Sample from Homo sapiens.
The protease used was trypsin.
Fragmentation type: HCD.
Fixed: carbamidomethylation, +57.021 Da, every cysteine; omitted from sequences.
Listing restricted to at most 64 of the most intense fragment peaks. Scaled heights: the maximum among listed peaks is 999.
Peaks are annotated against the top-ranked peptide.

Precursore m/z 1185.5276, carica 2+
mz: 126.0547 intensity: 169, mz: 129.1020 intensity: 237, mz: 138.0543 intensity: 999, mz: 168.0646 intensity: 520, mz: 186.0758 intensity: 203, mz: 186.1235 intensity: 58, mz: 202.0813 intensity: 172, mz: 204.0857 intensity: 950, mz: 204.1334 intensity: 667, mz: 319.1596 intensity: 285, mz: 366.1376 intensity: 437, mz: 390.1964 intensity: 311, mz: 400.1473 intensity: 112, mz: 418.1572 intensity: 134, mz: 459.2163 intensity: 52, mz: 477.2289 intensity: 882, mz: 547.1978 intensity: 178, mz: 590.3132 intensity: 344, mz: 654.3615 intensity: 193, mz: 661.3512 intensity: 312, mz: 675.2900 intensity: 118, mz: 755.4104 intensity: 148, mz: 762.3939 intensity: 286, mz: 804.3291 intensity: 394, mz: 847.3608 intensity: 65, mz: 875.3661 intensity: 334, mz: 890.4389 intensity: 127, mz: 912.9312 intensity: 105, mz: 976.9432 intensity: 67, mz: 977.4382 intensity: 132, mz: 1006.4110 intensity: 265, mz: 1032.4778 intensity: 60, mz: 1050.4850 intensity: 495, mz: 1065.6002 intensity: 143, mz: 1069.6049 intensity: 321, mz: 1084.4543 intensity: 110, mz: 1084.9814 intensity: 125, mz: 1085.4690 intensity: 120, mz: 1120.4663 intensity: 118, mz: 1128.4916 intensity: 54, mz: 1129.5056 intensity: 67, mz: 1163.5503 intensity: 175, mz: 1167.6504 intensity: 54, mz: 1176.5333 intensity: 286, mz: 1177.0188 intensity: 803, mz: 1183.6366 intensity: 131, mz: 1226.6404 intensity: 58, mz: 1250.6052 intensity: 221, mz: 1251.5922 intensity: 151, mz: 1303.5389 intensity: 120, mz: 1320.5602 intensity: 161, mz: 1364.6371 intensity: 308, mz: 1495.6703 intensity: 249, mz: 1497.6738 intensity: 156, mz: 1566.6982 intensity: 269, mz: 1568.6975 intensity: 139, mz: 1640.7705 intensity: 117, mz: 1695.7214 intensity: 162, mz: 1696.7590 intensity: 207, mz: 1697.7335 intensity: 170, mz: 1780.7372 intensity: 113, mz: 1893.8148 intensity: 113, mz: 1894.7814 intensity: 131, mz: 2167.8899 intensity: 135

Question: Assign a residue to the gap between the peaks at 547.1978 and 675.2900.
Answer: The distance between the peaks is 128.0922, which fits the residue mass of lysine (K), 128.0950.

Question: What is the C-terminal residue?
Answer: K, lysine.

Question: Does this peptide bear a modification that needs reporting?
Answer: No, none to report.

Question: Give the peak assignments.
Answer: y2 +GK = 204.1334 | y3 +D = 319.1596 | y4 +A = 390.1964 | y5 +S = 477.2289 | y6 +L = 590.3132 | y7 +A = 661.3512 | y8 +T = 762.3939 | y9 +Q = 890.4389 | y10 +C = 1050.4850 | y11 +I = 1163.5503 | y12 +S = 1250.6052 | y13 +N = 1364.6371 | y14 +M = 1495.6703 | y15 +A = 1566.6982 | y18++ +EKE = 976.9432 | y20++ +SE = 1084.9814 | y21++ +S = 1128.4916 | b2 +NS = 202.0813 | b4 +SE = 418.1572 | b5 +E = 547.1978 | b6 +K = 675.2900 | b7 +E = 804.3291 | b8 +A = 875.3661 | b9 +M = 1006.4110 | b10 +N = 1120.4663 | b12 +SI = 1320.5602 | b16 = 1780.7372 | b17 +L = 1893.8148 | y1-H2O = 129.1020 | y2-H2O = 186.1235 | y5-H2O = 459.2163 | y10-H2O = 1032.4778 | b4-H2O = 400.1473 | b12-NH3 = 1303.5389 | precursor-H2O++ = 1176.5333 | precursor-NH3++ = 1177.0188 | y18++ isotope = 977.4382

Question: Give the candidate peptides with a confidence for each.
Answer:
1) NSSEEKEAMNSICQTALSADGK, 99%